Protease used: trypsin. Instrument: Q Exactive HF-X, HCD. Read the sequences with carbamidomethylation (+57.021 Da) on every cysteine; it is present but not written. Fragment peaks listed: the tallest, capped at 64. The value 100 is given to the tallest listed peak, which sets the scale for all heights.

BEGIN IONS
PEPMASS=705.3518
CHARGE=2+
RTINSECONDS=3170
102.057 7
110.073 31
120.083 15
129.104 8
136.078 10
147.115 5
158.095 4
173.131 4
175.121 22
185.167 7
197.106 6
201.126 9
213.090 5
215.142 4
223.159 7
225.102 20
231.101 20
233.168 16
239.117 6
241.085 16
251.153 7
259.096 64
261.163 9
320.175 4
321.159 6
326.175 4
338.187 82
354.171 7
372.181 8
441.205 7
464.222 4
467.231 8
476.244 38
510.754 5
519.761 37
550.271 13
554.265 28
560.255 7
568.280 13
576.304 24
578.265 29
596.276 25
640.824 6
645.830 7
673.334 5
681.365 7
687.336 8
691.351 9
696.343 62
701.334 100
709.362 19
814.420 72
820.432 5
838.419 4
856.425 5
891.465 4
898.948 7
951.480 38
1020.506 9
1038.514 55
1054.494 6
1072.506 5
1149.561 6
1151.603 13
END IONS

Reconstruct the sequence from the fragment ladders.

The precursor's neutral mass is 1408.689 Da, given m/z 705.3518 and charge 2+.

y ladder from the C-terminus, baseline water + proton = 19.018:
y1 175.121: +156.103 = R
y2 338.187: +163.066 = Y
y3 467.231: +129.044 = E
y4 554.265: +87.034 = S
y5 701.334: +147.069 = F
y6 814.420: +113.086 = L/I
y7 951.480: +137.060 = H
y8 1038.514: +87.034 = S
y9 1151.603: +113.089 = L/I
The gap from the last y ion to the whole peptide (MH+) is 258.09, which corresponds to maybe E + E

b ladder, read from the N-terminal end, beginning with a proton (1.007):
b2 259.096: +258.089 = maybe E + E
b3 372.181: +113.085 = L/I
b5 596.276: +224.095 = maybe H + S; order not shown
b6 709.362: +113.086 = L/I
b7 856.425: +147.063 = F
b9 1072.506: +216.081 = maybe D + T, or E + S; order not shown
Interval from the last b ion to the full peptide (MH+ less H2O): 319.18 = maybe R + Y; order not shown

These singly charged ions give only part of the sequence: [gap 258.089]LSHLFSEYR. Mass does not tell L from I, so L stands for either.

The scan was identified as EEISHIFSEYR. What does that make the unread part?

258.089 Da is EE, whose residues add up to 258.085.
The peptide's calculated mass is 1408.662 Da.

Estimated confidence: high
Ion assignments:
ion	m/z
y5	701.334
y2	338.187
y6	814.420
b2	259.096
parent-H2O²⁺	696.343
y8	1038.514
y7	951.480
y7²⁺	476.244
y8²⁺	519.761
immonium H	110.073
b5-H2O	578.265
y4	554.265
b5	596.276
y9²⁺	576.304
y1	175.121
SH internal	225.102
a2	231.101
b6	709.362
b2-H2O	241.085
IF-CO internal	233.168
immonium F	120.083
a5	568.280
y9	1151.603
immonium Y	136.078
IS internal	201.126
b6-H2O	691.351
y8-H2O	1020.506
IF internal	261.163
b3	372.181
y3	467.231
HI-CO internal	223.159
HI internal	251.153
a6	681.365
a1	102.057
b4-H2O	441.205
b3-H2O	354.171
y2-NH3	321.159
SH-CO internal	197.106
y10²⁺	640.824
b9-H2O	1054.494
b7	856.425
b9	1072.506
y8-H2O²⁺	510.754
IS-CO internal	173.131
y1-NH3	158.095
y2-H2O	320.175
b7-H2O	838.419